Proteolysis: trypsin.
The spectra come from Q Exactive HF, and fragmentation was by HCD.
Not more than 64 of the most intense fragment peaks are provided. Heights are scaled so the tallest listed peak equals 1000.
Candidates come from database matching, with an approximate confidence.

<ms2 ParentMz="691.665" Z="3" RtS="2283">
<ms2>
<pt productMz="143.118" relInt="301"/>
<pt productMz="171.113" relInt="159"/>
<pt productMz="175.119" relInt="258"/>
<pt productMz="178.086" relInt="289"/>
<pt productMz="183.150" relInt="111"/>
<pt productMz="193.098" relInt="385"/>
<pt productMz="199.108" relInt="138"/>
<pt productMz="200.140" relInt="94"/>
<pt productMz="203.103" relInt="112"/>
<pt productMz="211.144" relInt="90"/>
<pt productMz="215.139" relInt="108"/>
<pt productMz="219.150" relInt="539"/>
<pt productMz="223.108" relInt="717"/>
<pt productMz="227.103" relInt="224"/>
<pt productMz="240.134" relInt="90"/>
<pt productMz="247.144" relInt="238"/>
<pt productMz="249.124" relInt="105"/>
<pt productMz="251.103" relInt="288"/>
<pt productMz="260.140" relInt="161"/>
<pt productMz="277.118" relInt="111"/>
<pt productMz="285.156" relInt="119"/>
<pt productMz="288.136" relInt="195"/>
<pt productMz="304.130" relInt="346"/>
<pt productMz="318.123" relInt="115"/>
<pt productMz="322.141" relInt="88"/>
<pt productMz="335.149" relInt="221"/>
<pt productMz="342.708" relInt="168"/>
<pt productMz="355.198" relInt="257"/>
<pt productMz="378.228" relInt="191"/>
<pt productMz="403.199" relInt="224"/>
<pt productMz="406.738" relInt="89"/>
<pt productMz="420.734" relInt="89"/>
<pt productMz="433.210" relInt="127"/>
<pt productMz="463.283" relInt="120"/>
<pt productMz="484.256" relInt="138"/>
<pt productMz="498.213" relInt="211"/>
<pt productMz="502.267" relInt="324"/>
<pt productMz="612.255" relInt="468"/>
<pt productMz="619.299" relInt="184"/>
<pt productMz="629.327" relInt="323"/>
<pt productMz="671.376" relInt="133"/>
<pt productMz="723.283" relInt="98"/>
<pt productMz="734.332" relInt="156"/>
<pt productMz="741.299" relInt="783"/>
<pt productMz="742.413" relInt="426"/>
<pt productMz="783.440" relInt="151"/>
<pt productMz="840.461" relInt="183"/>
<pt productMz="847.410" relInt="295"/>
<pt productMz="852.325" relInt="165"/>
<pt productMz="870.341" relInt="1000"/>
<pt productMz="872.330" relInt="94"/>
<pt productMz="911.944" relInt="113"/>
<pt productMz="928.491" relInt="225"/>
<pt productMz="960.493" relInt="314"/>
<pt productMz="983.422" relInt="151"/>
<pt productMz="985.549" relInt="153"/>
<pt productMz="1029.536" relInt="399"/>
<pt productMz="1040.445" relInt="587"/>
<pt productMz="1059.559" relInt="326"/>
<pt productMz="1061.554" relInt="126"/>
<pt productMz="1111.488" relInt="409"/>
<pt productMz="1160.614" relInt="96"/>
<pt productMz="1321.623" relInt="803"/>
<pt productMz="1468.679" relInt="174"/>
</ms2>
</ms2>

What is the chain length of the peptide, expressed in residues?
17 residues in total.

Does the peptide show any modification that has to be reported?
Yes, the peptide bears carbamidomethylation on C16.

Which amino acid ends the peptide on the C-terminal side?
R, arginine.

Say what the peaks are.
y1 +R at 175.119, y2 +C(+57.02) at 335.149, y3 +Y at 498.213, y4 +N at 612.255, y5 +E at 741.299, y6 +E at 870.341, y7 +L at 983.422, y8 +G at 1040.445, y9 +A at 1111.488, y11 +PL at 1321.623, y12 +F at 1468.679, y15^2+ +PEK at 911.944, b2 +YS at 251.103, y2-NH3 at 318.123, y5-H2O at 723.283, y6-H2O at 852.325, a2 at 223.108, int GL-CO at 143.118, int GL at 171.113, int PL-CO at 183.150, int PE-CO at 199.108, int PL at 211.144, int PE at 227.103, int PEK at 355.198, int PEKF at 502.267

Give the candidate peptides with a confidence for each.
YSPEKFPLAGLEENYC(+57.02)R
Posterior probability: 0.99
Close rivals: none close

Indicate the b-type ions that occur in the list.
b2.

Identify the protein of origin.
Plasminogen (PLG, P06867), residues 137 to 153 (not unique: other genes encoding it, 25).

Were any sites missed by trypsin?
It contains 1, located after K5.

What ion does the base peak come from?
The m/z 870.341 peak is y6, meaning the last 6 residues (EENYCR), charge 1+.